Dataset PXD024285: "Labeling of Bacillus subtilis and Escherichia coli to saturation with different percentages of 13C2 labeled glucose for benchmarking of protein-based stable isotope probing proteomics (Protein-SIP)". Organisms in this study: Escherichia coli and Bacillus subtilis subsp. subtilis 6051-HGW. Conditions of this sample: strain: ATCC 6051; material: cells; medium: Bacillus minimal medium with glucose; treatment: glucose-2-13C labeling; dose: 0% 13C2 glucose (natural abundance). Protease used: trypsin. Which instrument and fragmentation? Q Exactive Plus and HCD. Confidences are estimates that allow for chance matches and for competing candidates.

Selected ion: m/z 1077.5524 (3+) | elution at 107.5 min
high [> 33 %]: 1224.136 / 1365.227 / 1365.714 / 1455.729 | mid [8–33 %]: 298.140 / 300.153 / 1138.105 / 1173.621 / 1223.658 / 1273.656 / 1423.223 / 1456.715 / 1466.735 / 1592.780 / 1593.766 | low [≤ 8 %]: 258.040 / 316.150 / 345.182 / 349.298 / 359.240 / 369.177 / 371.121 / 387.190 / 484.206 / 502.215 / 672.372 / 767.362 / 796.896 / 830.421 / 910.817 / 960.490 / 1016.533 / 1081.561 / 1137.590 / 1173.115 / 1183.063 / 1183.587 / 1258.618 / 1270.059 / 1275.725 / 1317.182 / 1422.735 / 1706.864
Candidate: GELSDPSVTALELAAALHPTPAVC(cam)GTPTDLAR (confidence 0.90)
Calculated mass: 3229.6289 Da; Bonds covered: 12 of 31; Protein: Isochorismate synthase DhbC (dhbC, P45744); Residues: 287-318; Taxon: Bacillus subtilis; Observed mass: 3229.635 Da; Residues whose order the peaks leave open: G1-L3, P6-V8, L11-E12, L13-L17, P19-C24, G25-T26, P27-D29, L30-R32
Fragment ions: LSD-H2O internal at 298.140, b3 at 300.153, LSD internal at 316.150, y3 at 359.240, b4-H2O at 369.177, b4 at 387.190, b5-H2O at 484.206, b5 at 502.215, y6 at 672.372, b8-H2O at 767.362, y15^2+ at 796.896, y8 at 830.421, y20^2+ at 1016.533, y22^2+ at 1137.590, y23^2+ at 1173.115, y23^2+ iso1 at 1173.621, y24^2+ at 1223.658, y27^2+ at 1365.227, b14-H2O at 1365.714, y28^2+ at 1422.735, y14 at 1455.729, y15 at 1592.780